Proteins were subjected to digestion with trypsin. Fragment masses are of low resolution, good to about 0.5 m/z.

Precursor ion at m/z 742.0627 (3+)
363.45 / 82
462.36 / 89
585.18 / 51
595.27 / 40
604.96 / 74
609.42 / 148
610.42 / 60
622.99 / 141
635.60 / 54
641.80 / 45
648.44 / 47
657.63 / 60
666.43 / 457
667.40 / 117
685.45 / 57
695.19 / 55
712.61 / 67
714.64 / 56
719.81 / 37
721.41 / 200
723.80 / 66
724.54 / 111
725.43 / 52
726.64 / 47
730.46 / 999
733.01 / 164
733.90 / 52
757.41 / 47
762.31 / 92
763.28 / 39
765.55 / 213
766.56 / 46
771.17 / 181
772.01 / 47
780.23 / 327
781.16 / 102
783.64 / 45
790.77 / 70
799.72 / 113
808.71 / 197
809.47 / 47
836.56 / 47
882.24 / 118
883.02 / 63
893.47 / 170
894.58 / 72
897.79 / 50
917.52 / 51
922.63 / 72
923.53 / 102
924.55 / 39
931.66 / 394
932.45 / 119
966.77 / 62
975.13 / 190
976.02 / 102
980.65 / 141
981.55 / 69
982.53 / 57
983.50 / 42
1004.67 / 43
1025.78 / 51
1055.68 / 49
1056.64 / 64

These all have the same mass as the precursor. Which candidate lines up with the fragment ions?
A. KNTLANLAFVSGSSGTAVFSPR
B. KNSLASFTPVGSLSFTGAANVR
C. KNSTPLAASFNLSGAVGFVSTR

Option C.

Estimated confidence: confident
Assigned peaks:
y4: 462.36
y5: 609.42
y5 M+1: 610.42
b12^2+: 622.99
y6-H2O: 648.44
y6: 666.43
y6 M+1: 667.40
y14^2+ or b15-H2O^2+: 721.41
b15^2+: 730.46
y7: 765.55
b16-H2O^2+: 771.17
b16^2+: 780.23
b17-H2O^2+: 799.72
b17^2+: 808.71
y8: 836.56
b18^2+: 882.24
y9: 893.47
y9 M+1: 894.58
b19^2+: 931.66
b20^2+: 975.13
y10: 980.65
y10 M+1: 981.55
b21^2+: 1025.78